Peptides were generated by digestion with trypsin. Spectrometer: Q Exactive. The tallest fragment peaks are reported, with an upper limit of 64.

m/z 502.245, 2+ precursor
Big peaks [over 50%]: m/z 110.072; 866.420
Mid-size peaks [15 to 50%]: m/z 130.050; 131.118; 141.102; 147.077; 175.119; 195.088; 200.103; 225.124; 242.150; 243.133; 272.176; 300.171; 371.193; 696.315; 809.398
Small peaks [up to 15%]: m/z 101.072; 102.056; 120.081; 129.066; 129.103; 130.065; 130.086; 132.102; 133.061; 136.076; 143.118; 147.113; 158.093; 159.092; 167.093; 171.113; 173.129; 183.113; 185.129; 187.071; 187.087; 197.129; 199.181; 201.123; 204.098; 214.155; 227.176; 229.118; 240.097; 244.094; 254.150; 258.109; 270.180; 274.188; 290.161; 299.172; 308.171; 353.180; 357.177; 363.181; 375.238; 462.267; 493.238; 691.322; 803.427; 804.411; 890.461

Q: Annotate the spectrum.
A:
y1 +R 175.119
y3 +GM 363.181
y6 +GFE 696.315
y7 +L 809.398
y8 +G 866.420
b2 +HG 195.088
b3 +L 308.171
y1-NH3 158.093
b3-H2O 290.161
a2 167.093
prec-H2O++ 493.238
int GL-CO 143.118
int GL 171.113
int EG 187.071
immonium E 102.056
immonium H 110.072
immonium F 120.081

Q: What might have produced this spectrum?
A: HGLGFEGMR, probability 0.99